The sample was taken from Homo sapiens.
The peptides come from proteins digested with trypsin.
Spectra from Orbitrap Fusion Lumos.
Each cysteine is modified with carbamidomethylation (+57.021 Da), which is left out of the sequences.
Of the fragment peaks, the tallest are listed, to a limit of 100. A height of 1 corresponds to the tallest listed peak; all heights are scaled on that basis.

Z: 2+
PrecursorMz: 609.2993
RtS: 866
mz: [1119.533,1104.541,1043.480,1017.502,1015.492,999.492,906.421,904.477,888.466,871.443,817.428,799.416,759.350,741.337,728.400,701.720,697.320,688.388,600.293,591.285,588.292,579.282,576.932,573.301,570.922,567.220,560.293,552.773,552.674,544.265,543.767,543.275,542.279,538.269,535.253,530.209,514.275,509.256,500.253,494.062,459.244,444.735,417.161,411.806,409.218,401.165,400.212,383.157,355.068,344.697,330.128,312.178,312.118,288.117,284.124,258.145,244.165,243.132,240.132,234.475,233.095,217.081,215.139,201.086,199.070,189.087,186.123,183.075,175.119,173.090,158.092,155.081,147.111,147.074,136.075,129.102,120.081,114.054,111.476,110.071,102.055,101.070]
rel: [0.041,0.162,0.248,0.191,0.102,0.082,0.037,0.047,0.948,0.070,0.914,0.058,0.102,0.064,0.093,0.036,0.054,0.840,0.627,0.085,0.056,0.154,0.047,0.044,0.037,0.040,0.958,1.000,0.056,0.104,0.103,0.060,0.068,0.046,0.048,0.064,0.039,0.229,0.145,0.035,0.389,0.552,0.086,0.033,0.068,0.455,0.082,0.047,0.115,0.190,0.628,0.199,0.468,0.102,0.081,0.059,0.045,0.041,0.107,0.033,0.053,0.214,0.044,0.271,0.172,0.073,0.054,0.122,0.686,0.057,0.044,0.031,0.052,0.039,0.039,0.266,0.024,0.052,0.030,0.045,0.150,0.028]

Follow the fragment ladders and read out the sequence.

Since the precursor at m/z 609.2993 has charge 2+, its neutral mass is 1216.584 Da.

The y-ion series, read from the C-terminus, with a start of 19.018 (water plus a proton):
y1 175.119: +156.101 = R
y2 312.178: +137.059 = H
y3 459.244: +147.066 = F
y4 560.293: +101.049 = T
y5 688.388: +128.095 = K
y6 817.428: +129.040 = E
y7 888.466: +71.038 = A
y8 1017.502: +129.036 = E
y9 1104.541: +87.039 = S
MH+ minus the last y ion: 113.05 = A with the terminal +42.01

b series, reading in from the N-terminus, initial value a proton (1.007):
b1 114.054: +113.047 = A with the terminal +42.01
b2 201.086: +87.032 = S
b3 330.128: +129.042 = E
b4 401.165: +71.037 = A
b5 530.209: +129.044 = E
b7 759.350: +229.141 = possibly K + T
b8 906.421: +147.071 = F
b9 1043.480: +137.059 = H
The gap from the last b ion to the whole peptide (MH+, less water) is 156.10, which corresponds to R

Match = (ac)-ASEAEKTFHR, mass (calc.) = 1216.584 Da.

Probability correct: 0.99
Peaks accounted for: 175.119 = y1, 312.178 = y2, 459.244 = y3, 560.293 = y4, 688.388 = y5, 344.697 = y5^2, 817.428 = y6, 409.218 = y6^2, 888.466 = y7, 444.735 = y7^2, 1017.502 = y8, 509.256 = y8^2, 1104.541 = y9, 552.773 = y9^2, 114.054 = b1, 201.086 = b2, 330.128 = b3, 401.165 = b4, 530.209 = b5, 759.350 = b7, 906.421 = b8, 1043.480 = b9, 158.092 = y1-17, 542.279 = y4-18, 799.416 = y6-18, 400.212 = y6-18^2, 871.443 = y7-17, 999.492 = y8-18, 500.253 = y8-18^2, 543.767 = y9-18^2, 544.265 = y9-17^2, 183.075 = b2-18, 312.118 = b3-18, 383.157 = b4-18, 741.337 = b7-18, 173.090 = a2, 600.293 = precursor-18^2, 189.087 = int SE-28, 199.070 = int SE-18, 217.081 = int SE, 240.132 = int EK-18, 258.145 = int EK, 288.117 = int SEA, 417.161 = int SEAE, 514.275 = int KTFH, 102.055 = imm. E, 110.071 = imm. H, 120.081 = imm. F